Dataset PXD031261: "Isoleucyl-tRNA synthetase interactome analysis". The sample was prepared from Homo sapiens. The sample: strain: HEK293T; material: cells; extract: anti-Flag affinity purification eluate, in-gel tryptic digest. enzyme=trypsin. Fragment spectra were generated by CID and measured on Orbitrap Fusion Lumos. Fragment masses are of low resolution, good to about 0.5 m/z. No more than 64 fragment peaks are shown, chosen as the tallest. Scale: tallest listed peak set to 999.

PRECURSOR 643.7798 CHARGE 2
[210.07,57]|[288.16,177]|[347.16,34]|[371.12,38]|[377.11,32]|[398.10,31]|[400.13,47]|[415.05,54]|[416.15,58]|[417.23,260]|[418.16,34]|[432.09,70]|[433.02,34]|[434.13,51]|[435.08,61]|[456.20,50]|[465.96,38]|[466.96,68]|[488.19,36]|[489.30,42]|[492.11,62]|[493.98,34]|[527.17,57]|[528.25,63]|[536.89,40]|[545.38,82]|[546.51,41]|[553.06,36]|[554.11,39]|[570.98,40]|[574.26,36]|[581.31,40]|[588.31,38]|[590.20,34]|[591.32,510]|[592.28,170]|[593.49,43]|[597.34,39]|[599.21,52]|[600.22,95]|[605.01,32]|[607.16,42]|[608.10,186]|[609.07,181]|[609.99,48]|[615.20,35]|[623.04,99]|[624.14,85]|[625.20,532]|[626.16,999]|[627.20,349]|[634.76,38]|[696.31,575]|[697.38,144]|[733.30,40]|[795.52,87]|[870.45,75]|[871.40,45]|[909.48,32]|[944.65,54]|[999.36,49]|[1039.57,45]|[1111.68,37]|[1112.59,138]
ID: ALC[+57.0215]M[+15.9949]VC[+47.9847]GAEIR
Posterior probability: 0.90
Formula: C49H87N15O19S3
Monoisotopic mass: 1285.5465 Da
Explained intensity: 37%
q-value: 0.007
Protein's organism: Homo sapiens
Precursor neutral mass: 1285.545 Da
Residues the ladder does not order: A1-M4
Peak annotations:
[210.07,57] "?"|[288.16,177] "y2"|[347.16,34] "?"|[371.12,38] "?"|[377.11,32] "?"|[398.10,31] "?"|[400.13,47] "?"|[415.05,54] "?"|[416.15,58] "?"|[417.23,260] "y3"|[418.16,34] "y3 iso1"|[432.09,70] "?"|[433.02,34] "?"|[434.13,51] "?"|[435.08,61] "?"|[456.20,50] "?"|[465.96,38] "?"|[466.96,68] "?"|[488.19,36] "y4"|[489.30,42] "?"|[492.11,62] "b4"|[493.98,34] "?"|[527.17,57] "?"|[528.25,63] "y5-NH3"|[536.89,40] "?"|[545.38,82] "y5"|[546.51,41] "?"|[553.06,36] "?"|[554.11,39] "?"|[570.98,40] "?"|[574.26,36] "?"|[581.31,40] "?"|[588.31,38] "?"|[590.20,34] "?"|[591.32,510] "b5"|[592.28,170] "b5 iso1"|[593.49,43] "?"|[597.34,39] "?"|[599.21,52] "?"|[600.22,95] "?"|[605.01,32] "?"|[607.16,42] "?"|[608.10,186] "?"|[609.07,181] "?"|[609.99,48] "?"|[615.20,35] "?"|[623.04,99] "?"|[624.14,85] "?"|[625.20,532] "?"|[626.16,999] "?"|[627.20,349] "?"|[634.76,38] "?"|[696.31,575] "y6"|[697.38,144] "y6 iso1"|[733.30,40] "?"|[795.52,87] "y7"|[870.45,75] "b8"|[871.40,45] "b8 iso1"|[909.48,32] "?"|[944.65,54] "?"|[999.36,49] "b9"|[1039.57,45] "?"|[1111.68,37] "?"|[1112.59,138] "b10"